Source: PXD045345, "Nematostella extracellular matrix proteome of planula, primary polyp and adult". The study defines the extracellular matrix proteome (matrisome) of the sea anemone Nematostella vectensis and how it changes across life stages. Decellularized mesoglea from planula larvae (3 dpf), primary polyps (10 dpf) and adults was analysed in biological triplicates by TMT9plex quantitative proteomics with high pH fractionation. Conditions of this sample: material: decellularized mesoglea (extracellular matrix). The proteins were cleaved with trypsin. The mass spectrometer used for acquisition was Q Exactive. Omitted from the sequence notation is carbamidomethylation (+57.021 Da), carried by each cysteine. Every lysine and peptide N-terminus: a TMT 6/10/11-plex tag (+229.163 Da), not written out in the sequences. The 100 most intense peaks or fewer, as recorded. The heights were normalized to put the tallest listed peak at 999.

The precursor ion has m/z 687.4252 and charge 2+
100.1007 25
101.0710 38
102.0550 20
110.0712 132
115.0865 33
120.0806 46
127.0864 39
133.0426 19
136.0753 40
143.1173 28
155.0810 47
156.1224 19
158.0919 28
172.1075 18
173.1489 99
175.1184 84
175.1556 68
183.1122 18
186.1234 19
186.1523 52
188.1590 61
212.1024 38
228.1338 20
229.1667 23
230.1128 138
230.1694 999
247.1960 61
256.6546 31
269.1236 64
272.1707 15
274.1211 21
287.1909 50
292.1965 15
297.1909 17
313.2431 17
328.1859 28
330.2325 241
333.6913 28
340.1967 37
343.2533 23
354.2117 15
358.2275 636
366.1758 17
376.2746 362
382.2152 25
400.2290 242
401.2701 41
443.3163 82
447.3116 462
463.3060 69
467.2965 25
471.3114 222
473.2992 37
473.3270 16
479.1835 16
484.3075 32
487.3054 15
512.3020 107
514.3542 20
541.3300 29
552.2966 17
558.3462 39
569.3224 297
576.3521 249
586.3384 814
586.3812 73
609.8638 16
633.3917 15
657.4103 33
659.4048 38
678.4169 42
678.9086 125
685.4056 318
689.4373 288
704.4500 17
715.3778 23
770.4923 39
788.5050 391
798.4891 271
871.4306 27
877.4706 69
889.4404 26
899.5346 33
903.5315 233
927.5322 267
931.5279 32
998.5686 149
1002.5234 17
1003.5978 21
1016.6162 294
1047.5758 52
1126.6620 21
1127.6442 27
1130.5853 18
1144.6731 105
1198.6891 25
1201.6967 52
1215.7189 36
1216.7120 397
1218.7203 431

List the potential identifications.
- QIDVLEAK, 99%

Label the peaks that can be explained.
101.0710 → imm(Q)
102.0550 → imm(E)
230.1694 → whole tag
328.1859 → internal IDV
330.2325 → a1
358.2275 → b1
376.2746 → y1
443.3163 → a2
447.3116 → y2
471.3114 → b2
558.3462 → a3
576.3521 → y3
586.3384 → b3
657.4103 → a4
678.4169 → precursor-H2O^2+
678.9086 → precursor-NH3^2+
685.4056 → b4
689.4373 → y4
770.4923 → y5-H2O
788.5050 → y5
798.4891 → b5
899.5346 → a6
903.5315 → y6
927.5322 → b6
998.5686 → b7
1016.6162 → y7

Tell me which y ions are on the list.
y1, y2, y3, y4, y5, y6 and y7.

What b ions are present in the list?
b1, b2, b3, b4, b5, b6 and b7.

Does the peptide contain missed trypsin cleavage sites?
None present.